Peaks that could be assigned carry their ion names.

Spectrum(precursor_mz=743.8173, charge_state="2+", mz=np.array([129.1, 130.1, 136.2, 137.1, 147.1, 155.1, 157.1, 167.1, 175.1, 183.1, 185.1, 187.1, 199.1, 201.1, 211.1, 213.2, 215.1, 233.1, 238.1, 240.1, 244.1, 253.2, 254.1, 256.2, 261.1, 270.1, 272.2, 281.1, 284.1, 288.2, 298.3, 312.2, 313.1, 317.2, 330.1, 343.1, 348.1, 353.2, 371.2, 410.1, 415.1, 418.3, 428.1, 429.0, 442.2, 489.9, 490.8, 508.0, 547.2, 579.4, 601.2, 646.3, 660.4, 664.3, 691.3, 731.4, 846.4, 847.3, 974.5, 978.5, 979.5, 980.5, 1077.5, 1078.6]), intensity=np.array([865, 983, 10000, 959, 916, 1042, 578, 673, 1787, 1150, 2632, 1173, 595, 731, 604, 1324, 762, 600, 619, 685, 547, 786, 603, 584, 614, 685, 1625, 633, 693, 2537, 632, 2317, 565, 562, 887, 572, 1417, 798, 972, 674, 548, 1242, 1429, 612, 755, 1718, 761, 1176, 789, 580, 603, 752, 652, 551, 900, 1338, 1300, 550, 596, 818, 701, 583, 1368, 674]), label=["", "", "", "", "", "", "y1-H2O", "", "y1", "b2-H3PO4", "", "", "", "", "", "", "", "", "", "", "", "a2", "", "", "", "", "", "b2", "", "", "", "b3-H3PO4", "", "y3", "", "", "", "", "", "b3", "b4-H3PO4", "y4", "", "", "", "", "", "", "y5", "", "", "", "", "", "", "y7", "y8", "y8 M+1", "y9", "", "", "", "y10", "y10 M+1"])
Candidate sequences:
#1 S(+79.97)LECQDALETAAR - confident, 99%
PTMs: phosphorylation on S1 | Elemental formula: C56H96N17O26PS | Calculated monoisotopic mass: 1485.6171 Da | Measured neutral mass: 1485.620 Da

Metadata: Sample from Mus musculus. MS used: Orbitrap Fusion Lumos. The fragment scans are low resolution (about ±0.5 m/z).